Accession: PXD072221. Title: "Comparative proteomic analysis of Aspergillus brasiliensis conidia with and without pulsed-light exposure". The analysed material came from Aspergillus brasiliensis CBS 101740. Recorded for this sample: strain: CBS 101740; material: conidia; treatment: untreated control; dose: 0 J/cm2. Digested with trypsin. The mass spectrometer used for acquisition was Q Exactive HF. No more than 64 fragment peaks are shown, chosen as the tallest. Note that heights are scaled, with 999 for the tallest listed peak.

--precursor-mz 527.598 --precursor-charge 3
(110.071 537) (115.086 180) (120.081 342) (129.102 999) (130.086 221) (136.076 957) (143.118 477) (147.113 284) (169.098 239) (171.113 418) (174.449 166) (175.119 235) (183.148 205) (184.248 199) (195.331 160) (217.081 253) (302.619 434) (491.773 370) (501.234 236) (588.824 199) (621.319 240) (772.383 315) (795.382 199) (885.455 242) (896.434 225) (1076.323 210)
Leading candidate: VATDNIATDELYQK, probability 90%
Molecular formula: C68H109N17O26; Backbone bonds with an ion: 5 of 13; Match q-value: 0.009; Protein: Uncharacterized protein (ASPBRDRAFT_201675, A0A1L9U1N3); Protein positions: 1043-1056; Organism: Aspergillus brasiliensis
What each peak is:
(110.071 537)(unassigned) (115.086 180)(unassigned) (120.081 342)(unassigned) (129.102 999)(y1-H2O) (130.086 221)(y1-NH3) (136.076 957)(Y immonium) (143.118 477)(a2) (147.113 284)(y1) (169.098 239)(unassigned) (171.113 418)(b2) (174.449 166)(unassigned) (175.119 235)(unassigned) (183.148 205)(unassigned) (184.248 199)(unassigned) (195.331 160)(unassigned) (217.081 253)(unassigned) (302.619 434)(unassigned) (491.773 370)(unassigned) (501.234 236)(b5) (588.824 199)(unassigned) (621.319 240)(unassigned) (772.383 315)(unassigned) (795.382 199)(y6) (885.455 242)(unassigned) (896.434 225)(y7) (1076.323 210)(unassigned)